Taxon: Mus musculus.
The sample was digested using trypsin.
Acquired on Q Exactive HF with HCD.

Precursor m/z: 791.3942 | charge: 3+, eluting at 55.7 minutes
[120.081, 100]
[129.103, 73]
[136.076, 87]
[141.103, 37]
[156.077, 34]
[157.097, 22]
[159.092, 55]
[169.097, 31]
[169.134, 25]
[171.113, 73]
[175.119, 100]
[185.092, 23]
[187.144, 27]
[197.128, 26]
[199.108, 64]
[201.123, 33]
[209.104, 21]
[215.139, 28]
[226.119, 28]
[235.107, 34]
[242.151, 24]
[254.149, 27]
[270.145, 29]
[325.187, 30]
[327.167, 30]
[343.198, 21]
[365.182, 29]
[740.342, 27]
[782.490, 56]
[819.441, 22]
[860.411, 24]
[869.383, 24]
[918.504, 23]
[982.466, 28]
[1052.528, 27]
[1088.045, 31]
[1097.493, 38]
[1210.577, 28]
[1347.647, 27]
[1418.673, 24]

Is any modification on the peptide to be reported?
No, none to report.

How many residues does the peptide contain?
The peptide is 21 residues long.

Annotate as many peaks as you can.
- imm(F), 120.081
- imm(Y), 136.076
- internal-PA-28, 141.103
- internal-PA, 169.097
- a2, 171.113
- y1, 175.119
- internal-TI-28, 187.144
- internal-TI-18, 197.128
- b2, 199.108
- internal-HA, 209.104
- internal-TI, 215.139
- internal-PAG, 226.119
- a3, 242.151
- b3, 270.145
- b4, 327.167
- internal-AGTI, 343.198
- y6, 740.342
- y7, 869.383
- y8, 982.466
- y9, 1097.493
- y10, 1210.577
- y11, 1347.647
- y12, 1418.673

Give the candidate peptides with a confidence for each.
TPAGTILYHAHLDIEAFTMDR
Estimated confidence: near certain, 99%

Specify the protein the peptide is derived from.
Argininosuccinate synthase (Ass1, P16460), residues 284 to 304.

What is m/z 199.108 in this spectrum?
m/z 199.108: b2, the first 2 residues (TP), charge 1+.

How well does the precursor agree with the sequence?
Referenced to the computed m/z of 791.3950, the error is -1.0 ppm.